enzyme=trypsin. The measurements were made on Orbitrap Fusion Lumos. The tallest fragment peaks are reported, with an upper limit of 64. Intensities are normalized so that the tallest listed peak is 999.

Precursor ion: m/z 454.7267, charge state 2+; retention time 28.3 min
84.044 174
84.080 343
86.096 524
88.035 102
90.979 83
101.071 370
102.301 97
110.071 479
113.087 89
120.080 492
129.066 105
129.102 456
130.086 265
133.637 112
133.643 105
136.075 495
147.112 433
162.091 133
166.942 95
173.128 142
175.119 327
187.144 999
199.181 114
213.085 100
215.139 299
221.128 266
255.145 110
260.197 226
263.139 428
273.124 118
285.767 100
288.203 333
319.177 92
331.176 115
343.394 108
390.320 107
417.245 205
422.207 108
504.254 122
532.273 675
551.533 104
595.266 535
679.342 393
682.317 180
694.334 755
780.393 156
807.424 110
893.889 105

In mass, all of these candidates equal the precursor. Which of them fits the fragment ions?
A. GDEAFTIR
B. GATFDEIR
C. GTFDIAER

B, that is, GATFDEIR.

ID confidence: 99%
Peak labels:
84.044	imm. E-18
86.096	imm. L/I
101.071	a(2)
120.080	imm. F
129.066	b(2)
175.119	y(1)
288.203	y(2)
417.245	y(3)
532.273	y(4)
679.342	y(5)
780.393	y(6)